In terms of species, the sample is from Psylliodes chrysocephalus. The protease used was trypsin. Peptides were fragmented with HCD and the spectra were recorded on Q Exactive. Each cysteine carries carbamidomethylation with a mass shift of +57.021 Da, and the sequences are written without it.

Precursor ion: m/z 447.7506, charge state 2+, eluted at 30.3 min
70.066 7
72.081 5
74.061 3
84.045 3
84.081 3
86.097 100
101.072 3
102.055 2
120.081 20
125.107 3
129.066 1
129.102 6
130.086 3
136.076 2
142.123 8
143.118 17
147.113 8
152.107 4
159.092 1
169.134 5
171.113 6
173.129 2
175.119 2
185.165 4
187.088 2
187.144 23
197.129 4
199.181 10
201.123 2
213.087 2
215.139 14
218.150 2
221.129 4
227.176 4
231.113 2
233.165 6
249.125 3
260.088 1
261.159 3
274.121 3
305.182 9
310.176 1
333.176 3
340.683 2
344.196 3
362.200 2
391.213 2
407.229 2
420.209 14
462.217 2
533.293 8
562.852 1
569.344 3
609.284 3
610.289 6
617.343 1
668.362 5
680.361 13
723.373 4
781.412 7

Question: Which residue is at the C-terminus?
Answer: Lysine, symbol K.

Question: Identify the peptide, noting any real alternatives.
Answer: LTFIN(deam)SAK, 99%

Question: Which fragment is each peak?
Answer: 74.061: Imm-T; 84.081: Imm-K-NH3; 86.097: Imm-L/I; 120.081: Imm-F; 129.102: y1-H2O; 130.086: y1-NH3; 147.113: y1; 187.144: a2; 197.129: b2-H2O; 201.123: y2-NH3; 215.139: b2; 218.150: y2; 221.129: TF-CO internal; 231.113: TF-H2O internal; 233.165: FI-CO internal; 249.125: TF internal; 261.159: FI internal; 305.182: y3; 340.683: y6^2+; 344.196: b3-H2O; 420.209: y4; 533.293: y5; 680.361: y6; 781.412: y7